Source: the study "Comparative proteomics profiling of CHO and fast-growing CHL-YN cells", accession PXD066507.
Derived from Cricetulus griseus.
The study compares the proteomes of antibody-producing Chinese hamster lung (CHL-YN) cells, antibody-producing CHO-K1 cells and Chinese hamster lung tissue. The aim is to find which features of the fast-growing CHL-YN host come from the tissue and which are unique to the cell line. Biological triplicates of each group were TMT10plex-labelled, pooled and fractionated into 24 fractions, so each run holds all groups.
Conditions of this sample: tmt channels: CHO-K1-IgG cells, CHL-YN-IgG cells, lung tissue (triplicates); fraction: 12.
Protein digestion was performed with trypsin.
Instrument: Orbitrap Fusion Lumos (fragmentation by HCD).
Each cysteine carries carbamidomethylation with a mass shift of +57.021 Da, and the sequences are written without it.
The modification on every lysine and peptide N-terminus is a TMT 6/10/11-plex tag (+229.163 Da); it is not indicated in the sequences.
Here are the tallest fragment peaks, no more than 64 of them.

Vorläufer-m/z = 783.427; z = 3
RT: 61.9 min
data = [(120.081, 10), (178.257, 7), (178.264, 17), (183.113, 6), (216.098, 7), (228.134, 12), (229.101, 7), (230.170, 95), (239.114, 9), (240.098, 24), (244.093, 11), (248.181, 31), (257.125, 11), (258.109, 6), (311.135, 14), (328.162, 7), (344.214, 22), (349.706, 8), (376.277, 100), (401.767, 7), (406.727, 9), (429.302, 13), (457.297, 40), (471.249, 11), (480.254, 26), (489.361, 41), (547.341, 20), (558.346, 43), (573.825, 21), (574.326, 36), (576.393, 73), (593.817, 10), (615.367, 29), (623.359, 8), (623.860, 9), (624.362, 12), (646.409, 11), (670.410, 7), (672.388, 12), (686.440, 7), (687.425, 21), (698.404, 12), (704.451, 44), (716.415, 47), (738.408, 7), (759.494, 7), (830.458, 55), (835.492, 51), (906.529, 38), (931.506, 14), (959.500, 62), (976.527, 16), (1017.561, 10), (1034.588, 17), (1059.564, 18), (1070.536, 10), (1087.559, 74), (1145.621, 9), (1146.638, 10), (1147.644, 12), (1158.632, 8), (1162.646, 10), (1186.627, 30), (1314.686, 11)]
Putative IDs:
1. NITGTNEQVQQAMQSLK (99%)
Modifications: only the fixed ones
Molecular formula: C93[13C]8H172N26[15N]2O33S
Calculated mass: 2347.2571 Da
Intensity explained: 75%
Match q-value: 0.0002
Precursor neutral mass: 2347.259 Da
Peak annotations:
- 376.277: y1
- 489.361: y2
- 576.393: y3
- 704.451: y4
- 835.492: y5
- 906.529: y6
- 1034.588: y7
- 1162.646: y8
- 344.214: b1
- 457.297: b2
- 558.346: b3
- 615.367: b4
- 716.415: b5
- 830.458: b6
- 959.500: b7
- 1087.559: b8
- 1186.627: b9
- 1314.686: b10
- 686.440: y4-H2O
- 687.425: y4-NH3
- 1017.561: y7-NH3
- 1145.621: y8-NH3
- 698.404: b5-H2O
- 1070.536: b8-NH3
- 429.302: a2
- 931.506: a7
- 1059.564: a8
- 1158.632: a9
- 216.098: internal-TN
- 228.134: internal-QV
- 240.098: internal-EQ-H2O
- 244.093: internal-NE
- 257.125: internal-QQ
- 258.109: internal-EQ
- 328.162: internal-QQA
- 230.170: whole tag
Probable second peptide in the scan: VKDTEDVPMILVGNK (3+, m/z 782.46): y3 547.341, y4 646.409, y5 759.494, b6 1146.638